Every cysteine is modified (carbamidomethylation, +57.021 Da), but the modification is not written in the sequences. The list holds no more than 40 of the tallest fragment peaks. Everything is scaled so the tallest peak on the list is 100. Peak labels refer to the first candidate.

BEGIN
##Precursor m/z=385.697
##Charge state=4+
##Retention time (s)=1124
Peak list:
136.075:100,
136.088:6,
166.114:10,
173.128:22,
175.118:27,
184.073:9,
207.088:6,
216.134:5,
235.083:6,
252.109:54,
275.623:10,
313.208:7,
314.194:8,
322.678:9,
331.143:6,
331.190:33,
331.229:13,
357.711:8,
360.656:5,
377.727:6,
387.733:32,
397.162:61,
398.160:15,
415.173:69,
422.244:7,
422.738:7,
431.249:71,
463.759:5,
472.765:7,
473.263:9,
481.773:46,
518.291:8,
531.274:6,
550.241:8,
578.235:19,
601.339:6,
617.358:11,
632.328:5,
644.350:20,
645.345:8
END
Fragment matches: y1+ +R 175.118, y2++ +R 166.114, y5++ +SKD 331.190, y6++ +I 387.733, y7++ +S 431.249, y8++ +T 481.773, b2+ +HN 252.109, b3+ +Y 415.173, b4+ +Y 578.235, y2-H2O+ 313.208, y2-NH3+ 314.194, y5-NH3+ 644.350, y5-NH3++ 322.678, y7-H2O++ 422.244, y7-NH3++ 422.738, y8-H2O++ 472.765, y8-NH3++ 473.263, b2-NH3+ 235.083, b3-H2O+ 397.162, b5-H2O++ 331.143, a4+ 550.241, int SK 216.134, imm. Y 136.075
Matches:
* HNYYTSISKDRR (prob. 99%)
PTMs: none
Protein match: Phosphoglycerate mutase 2 (Pgam2, O70250)
Position in protein: 130-141
Neutral mass: 1538.759 Da
Stretches of unproven order: H1-N2, S8-D10

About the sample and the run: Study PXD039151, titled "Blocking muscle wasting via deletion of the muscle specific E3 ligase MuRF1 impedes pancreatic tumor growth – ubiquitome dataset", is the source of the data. The specimen is from Mus musculus. enzyme=trypsin. Spectra were acquired by HCD fragmentation; the instrument was Orbitrap Fusion Lumos.